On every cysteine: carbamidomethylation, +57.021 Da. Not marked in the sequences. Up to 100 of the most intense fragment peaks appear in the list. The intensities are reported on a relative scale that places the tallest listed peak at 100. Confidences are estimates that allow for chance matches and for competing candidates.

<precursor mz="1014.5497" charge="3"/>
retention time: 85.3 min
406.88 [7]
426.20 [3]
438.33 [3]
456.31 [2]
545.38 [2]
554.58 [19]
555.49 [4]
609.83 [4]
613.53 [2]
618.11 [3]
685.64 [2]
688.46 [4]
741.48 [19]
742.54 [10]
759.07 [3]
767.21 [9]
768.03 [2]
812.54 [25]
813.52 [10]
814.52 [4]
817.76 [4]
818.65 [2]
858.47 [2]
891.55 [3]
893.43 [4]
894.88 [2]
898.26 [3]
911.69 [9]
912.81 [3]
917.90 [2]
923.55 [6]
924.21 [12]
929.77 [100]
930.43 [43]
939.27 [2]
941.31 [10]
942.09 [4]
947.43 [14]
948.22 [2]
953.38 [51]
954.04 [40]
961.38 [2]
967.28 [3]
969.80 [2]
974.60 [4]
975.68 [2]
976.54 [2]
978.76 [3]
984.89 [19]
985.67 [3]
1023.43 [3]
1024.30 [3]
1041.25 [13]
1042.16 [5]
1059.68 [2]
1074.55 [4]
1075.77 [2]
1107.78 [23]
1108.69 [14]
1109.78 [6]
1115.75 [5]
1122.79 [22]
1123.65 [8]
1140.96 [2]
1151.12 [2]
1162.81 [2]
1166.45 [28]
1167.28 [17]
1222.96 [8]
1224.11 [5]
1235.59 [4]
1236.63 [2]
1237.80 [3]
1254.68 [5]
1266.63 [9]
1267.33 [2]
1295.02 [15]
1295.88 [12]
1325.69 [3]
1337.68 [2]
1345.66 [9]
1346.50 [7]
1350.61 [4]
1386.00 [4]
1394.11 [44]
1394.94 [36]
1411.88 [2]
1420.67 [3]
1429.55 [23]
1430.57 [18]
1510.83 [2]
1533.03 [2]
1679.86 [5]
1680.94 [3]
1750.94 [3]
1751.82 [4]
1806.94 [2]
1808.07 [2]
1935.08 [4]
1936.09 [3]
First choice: AIAPTGSISYLSSCTPSLQPVVAPVEIRK (almost certain)
Mods: only the fixed ones | Monoisotopic mass: 3040.6267 Da | Explained intensity: 61% | Cleavages seen: 19 of 28 | Protein match: Ribonucleoside-diphosphate reductase (nrdE, Q601P3) | Protein positions: 589-617
Annotated peaks: 545.38 y4; 741.48 y6; 812.54 y7; 406.88 y7(2+); 911.69 y8; 456.31 y8(2+); 1107.78 y10; 554.58 y10(2+); 1533.03 y14; 767.21 y14(2+); 817.76 y15(2+); 941.31 y17(2+); 984.89 y18(2+); 1041.25 y19(2+); 1122.79 y20(2+); 1166.45 y21(2+); 1222.96 y22(2+); 1266.63 y23(2+); 1295.02 y24(2+); 1345.66 y25(2+); 1394.11 y26(2+); 929.77 y26(3+); 1429.55 y27(2+); 953.38 y27(3+); 961.38 b10; 1074.55 b11; 1806.94 b18; 1935.08 b19; 1115.75 b22(2+); 1151.12 b23(2+); 947.43 y27-H2O(3+); 742.54 y6 13C; 813.52 y7 13C; 912.81 y8 13C; 1108.69 y10 13C; 1808.07 b18 13C; 1936.09 b19 13C

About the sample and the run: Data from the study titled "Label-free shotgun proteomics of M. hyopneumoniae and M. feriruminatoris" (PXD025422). Species listed for the study: Mesomycoplasma hyopneumoniae 232 and Mycoplasma feriruminatoris. The proteins underwent trypsin digestion. Fragmentation: CID; instrument: LTQ Orbitrap Velos. The fragment scans are low resolution (about ±0.5 m/z).